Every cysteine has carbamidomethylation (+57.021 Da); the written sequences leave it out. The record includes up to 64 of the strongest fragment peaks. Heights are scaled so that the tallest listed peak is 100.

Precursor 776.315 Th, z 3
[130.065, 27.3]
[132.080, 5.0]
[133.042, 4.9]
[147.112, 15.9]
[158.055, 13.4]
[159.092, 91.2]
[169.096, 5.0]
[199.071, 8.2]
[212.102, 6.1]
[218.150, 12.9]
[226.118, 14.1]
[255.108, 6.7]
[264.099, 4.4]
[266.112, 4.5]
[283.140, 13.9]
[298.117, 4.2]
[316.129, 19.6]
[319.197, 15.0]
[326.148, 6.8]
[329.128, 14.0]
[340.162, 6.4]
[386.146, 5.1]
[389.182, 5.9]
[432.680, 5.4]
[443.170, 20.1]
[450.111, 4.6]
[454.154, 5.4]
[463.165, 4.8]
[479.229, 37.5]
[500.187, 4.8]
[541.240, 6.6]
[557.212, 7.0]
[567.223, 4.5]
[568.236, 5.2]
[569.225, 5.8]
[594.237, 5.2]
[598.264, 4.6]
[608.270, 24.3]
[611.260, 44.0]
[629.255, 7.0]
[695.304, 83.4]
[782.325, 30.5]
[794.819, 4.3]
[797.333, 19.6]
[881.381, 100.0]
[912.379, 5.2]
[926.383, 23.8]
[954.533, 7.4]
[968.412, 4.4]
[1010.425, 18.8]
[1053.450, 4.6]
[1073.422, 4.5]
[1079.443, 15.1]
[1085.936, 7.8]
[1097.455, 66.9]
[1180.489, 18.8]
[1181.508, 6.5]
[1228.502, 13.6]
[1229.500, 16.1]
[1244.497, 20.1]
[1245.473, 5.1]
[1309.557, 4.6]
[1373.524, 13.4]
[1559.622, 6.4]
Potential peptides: no confident match
Precursor neutral mass: 2325.923 Da

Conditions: In terms of species, the sample is from Mus musculus. Sample details: strain: HEK293T (expression host); material: purified recombinant ADAMTSL2-Myc-6xHis protein. Peptides were produced with trypsin as the protease. For these measurements the instrument was Q Exactive and fragmentation was done by HCD.